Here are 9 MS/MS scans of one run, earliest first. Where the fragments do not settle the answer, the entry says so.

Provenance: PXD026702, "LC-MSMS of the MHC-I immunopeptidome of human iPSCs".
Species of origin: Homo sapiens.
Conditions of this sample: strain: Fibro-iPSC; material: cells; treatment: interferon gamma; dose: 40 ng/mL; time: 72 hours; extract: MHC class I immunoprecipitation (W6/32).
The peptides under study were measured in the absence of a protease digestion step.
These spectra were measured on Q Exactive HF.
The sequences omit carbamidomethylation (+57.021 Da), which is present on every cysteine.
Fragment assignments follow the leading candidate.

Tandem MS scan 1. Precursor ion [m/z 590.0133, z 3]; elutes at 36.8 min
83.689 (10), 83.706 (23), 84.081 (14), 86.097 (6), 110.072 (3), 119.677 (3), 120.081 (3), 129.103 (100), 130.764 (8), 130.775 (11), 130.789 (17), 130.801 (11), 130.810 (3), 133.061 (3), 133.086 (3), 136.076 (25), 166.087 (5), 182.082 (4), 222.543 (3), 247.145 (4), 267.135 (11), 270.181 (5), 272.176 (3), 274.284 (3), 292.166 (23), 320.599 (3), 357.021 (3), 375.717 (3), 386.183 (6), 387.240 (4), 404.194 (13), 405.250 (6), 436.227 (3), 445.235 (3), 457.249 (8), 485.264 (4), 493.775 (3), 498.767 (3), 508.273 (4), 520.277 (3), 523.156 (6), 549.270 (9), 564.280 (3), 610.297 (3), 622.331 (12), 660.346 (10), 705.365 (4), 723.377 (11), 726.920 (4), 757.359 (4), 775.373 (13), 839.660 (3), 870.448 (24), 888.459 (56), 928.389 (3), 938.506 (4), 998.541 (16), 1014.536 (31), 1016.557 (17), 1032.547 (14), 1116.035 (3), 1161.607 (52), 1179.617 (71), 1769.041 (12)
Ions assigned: no assignments
Best candidate: not identified
Measured neutral mass: 1767.018 Da
Part of the spectrum fits: YKLDKQHTF, charge 2, m/z 590.31; its peaks: 166.087 (y1); 267.135 (y2); 292.166 (b2); 404.194 (y3); 405.250 (b3); 520.277 (b4); 660.346 (y5); 775.373 (y6); 888.459 (y7); 1014.536 (b8); 1016.557 (y8)

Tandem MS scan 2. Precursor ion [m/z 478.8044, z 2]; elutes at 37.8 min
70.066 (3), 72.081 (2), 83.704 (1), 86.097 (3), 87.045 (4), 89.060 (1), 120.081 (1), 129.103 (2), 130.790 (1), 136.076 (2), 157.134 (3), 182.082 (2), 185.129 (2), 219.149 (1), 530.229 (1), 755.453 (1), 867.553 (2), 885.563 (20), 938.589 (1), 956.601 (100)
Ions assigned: no assignments
Best candidate: no reliable match
Measured neutral mass: 955.594 Da

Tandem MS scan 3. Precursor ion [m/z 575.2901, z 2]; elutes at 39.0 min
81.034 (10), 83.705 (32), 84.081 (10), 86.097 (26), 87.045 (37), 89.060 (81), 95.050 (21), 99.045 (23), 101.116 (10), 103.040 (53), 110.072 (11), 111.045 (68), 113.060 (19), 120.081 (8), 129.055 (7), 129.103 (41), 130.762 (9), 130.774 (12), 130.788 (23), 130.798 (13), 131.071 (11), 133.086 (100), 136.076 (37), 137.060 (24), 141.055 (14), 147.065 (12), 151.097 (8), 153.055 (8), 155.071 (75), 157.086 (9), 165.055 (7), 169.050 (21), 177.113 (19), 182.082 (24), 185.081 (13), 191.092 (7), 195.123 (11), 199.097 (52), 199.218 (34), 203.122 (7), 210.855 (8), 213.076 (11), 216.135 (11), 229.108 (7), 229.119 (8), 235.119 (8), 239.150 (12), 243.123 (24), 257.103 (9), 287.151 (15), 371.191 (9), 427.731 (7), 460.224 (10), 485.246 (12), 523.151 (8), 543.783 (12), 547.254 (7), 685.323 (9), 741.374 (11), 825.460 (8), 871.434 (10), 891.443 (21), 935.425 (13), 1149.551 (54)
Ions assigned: no assignments
Best candidate: no peptide assigned
Measured neutral mass: 1148.566 Da

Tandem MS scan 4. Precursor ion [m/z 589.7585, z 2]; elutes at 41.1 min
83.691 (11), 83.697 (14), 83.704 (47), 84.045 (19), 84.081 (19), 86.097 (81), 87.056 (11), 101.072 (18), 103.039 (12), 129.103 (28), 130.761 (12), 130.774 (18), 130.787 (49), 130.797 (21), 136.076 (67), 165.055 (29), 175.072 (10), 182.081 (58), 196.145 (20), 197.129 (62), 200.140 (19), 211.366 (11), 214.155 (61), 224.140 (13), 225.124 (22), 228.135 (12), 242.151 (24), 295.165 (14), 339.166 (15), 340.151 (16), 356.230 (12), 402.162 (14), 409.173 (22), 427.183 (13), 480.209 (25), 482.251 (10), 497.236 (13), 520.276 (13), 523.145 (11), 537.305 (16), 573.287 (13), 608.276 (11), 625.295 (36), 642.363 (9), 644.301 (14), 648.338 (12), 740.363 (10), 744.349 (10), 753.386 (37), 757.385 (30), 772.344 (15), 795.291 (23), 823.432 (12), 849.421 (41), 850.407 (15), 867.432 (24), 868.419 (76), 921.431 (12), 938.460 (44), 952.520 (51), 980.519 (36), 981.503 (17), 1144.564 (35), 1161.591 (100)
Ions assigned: no assignments
Best candidate: no peptide assigned
Measured neutral mass: 1177.502 Da

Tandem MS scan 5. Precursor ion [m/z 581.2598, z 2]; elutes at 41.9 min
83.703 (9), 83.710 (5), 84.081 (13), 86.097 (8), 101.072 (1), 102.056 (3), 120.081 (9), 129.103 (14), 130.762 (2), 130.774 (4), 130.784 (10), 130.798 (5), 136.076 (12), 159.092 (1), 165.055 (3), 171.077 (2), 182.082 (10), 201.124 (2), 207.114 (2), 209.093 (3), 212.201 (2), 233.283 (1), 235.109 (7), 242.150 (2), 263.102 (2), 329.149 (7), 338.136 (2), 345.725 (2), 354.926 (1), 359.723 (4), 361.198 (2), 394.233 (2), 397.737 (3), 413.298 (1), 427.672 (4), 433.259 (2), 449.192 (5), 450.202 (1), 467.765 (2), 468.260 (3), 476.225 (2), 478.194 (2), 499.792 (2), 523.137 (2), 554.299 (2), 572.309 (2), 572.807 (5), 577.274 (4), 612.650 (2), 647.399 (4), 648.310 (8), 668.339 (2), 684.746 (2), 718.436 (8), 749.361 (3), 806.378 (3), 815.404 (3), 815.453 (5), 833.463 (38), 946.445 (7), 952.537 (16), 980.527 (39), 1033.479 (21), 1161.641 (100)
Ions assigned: 361.198 (y2); 476.225 (y3); 577.274 (y4); 648.310 (y5); 749.361 (y6); 806.378 (y7); 209.093 (b2-H2O); 338.136 (b3-H2O); 102.056 (a1); 159.092 (immonium W)
Best candidate: EPEGTATDRW, probability 0.90
Measured neutral mass: 1160.505 Da
Probably mixed in: RKKAYADFY, charge 2, m/z 581.31; its peaks: 182.082 (y1); 329.149 (y2); 413.298 (b3); 647.399 (b5); 718.436 (b6); 833.463 (b7); 980.527 (b8)

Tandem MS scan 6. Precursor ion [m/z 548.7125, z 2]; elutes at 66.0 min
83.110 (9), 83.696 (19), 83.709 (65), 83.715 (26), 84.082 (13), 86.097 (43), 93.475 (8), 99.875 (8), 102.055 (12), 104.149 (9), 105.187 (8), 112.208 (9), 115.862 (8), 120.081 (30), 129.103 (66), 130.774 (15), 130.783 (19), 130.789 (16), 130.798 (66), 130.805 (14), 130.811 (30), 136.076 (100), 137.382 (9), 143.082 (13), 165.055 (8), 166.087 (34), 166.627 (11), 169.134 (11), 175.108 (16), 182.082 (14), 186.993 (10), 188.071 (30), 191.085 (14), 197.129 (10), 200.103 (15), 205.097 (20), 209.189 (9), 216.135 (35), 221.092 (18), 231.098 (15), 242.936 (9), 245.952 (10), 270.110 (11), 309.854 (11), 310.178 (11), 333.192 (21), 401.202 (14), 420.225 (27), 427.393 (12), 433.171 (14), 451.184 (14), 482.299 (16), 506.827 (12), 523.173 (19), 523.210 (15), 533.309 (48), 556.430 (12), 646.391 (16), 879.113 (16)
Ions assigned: no assignments
Best candidate: unidentified
Measured neutral mass: 1095.410 Da

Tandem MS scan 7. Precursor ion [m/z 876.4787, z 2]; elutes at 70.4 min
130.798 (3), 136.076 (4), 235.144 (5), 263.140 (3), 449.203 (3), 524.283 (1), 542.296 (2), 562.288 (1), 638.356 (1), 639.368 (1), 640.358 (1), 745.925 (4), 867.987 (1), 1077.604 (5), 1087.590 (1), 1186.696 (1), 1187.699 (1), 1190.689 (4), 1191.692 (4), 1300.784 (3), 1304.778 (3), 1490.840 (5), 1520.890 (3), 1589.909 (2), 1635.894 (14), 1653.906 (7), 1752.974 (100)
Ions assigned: no assignments
Best candidate: not identified
Measured neutral mass: 1750.943 Da

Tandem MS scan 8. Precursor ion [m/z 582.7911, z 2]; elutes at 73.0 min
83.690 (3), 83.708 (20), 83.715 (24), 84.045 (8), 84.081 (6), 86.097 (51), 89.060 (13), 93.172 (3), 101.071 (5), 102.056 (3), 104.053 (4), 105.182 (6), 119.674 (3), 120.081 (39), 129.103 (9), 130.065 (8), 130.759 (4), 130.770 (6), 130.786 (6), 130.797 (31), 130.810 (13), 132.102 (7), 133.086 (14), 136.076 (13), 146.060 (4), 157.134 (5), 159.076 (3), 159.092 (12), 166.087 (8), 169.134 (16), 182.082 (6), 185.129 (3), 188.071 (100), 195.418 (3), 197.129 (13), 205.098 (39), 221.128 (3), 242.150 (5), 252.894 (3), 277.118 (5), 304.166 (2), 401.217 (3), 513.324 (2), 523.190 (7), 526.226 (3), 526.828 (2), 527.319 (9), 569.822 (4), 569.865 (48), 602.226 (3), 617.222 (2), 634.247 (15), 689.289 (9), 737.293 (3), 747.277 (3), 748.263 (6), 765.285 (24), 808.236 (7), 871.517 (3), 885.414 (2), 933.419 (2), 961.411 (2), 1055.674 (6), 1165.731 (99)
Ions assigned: no assignments
Best candidate: unidentified
Measured neutral mass: 1163.568 Da

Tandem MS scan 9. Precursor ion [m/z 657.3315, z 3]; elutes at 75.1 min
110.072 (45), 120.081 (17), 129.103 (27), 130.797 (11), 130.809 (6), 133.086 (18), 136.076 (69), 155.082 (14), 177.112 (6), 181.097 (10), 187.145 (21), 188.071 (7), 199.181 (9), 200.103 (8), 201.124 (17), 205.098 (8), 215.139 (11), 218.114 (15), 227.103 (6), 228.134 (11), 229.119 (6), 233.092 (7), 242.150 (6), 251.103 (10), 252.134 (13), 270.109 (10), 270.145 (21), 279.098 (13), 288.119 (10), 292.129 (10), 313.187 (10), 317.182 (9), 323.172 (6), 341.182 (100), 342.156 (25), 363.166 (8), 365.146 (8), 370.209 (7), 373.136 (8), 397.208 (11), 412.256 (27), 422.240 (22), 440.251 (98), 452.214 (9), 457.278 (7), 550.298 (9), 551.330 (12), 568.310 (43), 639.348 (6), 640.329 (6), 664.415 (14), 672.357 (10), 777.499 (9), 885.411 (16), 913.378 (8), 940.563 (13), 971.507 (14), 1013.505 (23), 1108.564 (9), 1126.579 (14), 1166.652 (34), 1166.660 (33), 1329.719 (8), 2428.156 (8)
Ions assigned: 551.330 (y4); 664.415 (y5); 777.499 (y6); 940.563 (y7); 1166.660 (y9); 1329.719 (y10); 279.098 (b2); 129.103 (y1-H2O); 251.103 (a2); 120.081 (immonium F); 136.076 (immonium Y)
Best candidate: YDYQAYPEYLITFRK, probability 0.99
Measured neutral mass: 1968.973 Da
Probably mixed in: DALKDSDLLHW, charge 2, m/z 656.83; its peaks: 205.098 (y1); 342.156 (y2); 885.411 (y7); 971.507 (b9); 1013.505 (y8); 1108.564 (b10)